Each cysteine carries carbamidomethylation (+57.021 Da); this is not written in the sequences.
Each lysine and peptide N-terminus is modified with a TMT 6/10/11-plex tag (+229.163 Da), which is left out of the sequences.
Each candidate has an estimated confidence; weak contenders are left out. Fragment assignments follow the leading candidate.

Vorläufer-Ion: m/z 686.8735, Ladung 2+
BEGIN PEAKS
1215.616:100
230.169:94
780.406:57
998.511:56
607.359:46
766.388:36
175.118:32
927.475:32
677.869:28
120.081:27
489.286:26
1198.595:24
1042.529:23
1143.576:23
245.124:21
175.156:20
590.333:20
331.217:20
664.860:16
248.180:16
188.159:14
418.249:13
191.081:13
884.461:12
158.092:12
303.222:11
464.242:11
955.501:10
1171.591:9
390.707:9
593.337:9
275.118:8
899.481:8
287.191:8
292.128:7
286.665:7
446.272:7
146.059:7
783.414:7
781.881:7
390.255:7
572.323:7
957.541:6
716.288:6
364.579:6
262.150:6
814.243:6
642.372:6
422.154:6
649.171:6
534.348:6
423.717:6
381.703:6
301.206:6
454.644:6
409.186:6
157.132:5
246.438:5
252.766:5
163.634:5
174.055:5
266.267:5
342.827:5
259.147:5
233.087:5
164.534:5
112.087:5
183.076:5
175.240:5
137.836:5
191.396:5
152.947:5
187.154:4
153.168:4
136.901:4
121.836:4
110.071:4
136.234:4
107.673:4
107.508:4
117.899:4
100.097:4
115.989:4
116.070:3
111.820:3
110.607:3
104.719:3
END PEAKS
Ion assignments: 112.087 is imm. R-NH3, 120.081 is imm. F, 158.092 is y1-NH3, 175.118 is y1, 230.169 is cleaved tag, 245.124 is y2-NH3, 262.150 is y2, 292.128 is int(TW[+3.9949]), 303.222 is a1, 331.217 is b1, 390.255 is a2, 409.186 is int(W[+3.9949]FA), 418.249 is b2, 446.272 is y4, 489.286 is b3, 572.323 is b4-H2O, 590.333 is b4, 593.337 is y5, 677.869 is prec-H2O(2+), 766.388 is y6-NH3, 780.406 is b5, 783.414 is y6, 884.461 is y7, 899.481 is a6, 927.475 is b6, 955.501 is y8, 998.511 is b7, 1042.529 is y9
Assignment: TSATW[+3.9949]FALSR
Posterior probability: 0.90
Mass error: -1.8 ppm | Explained intensity: 52% | Cleavages seen: 9 of 9 | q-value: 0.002 | Protein: Sodium/potassium-transporting ATPase subunit alpha-1 (Atp1a1, Q8VDN2) | Protein positions: 414-423 | Species: Mus musculus | Order taken from the database: none

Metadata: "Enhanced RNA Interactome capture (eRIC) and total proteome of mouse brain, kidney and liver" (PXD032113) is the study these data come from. The sample was obtained from Mus musculus. Sample conditions: strain: C57BL/6J; genotype: wild type. The protein sample was treated with trypsin for digestion. Instrument used: Orbitrap Fusion Lumos.